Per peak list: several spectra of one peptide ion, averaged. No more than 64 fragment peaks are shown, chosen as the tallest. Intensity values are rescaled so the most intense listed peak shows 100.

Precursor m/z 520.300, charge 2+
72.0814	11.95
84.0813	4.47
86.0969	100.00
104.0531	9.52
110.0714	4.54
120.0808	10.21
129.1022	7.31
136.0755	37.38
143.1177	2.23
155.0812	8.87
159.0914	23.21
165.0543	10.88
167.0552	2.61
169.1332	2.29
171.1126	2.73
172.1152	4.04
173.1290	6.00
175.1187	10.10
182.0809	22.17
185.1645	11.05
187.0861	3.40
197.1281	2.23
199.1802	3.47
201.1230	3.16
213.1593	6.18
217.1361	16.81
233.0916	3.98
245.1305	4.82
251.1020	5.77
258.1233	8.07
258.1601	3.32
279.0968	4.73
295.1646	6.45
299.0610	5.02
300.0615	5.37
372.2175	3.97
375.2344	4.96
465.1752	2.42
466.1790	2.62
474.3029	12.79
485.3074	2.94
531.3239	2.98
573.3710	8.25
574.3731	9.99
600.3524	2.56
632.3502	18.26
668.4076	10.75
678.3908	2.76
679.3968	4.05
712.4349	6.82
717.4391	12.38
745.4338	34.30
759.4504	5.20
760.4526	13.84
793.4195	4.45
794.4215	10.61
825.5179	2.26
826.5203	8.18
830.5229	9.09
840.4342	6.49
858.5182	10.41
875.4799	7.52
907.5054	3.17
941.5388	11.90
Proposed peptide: RQLYALLY
Estimated probability: 0.90
Also possible: n/a
Chemical formula: C50H78N12O12 | Theoretical neutral mass: 1038.5862 Da | Cleavages seen: 3 of 7 | Protein's organism: Escherichia coli
Peak labels:
86.0969: L/I immonium
136.0755: Y immonium
182.0809: y1
295.1646: y2
632.3502: b5
717.4391: a6
745.4338: b6
830.5229: a7
858.5182: b7

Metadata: organism=Escherichia coli. Note that fragmentation was by HCD.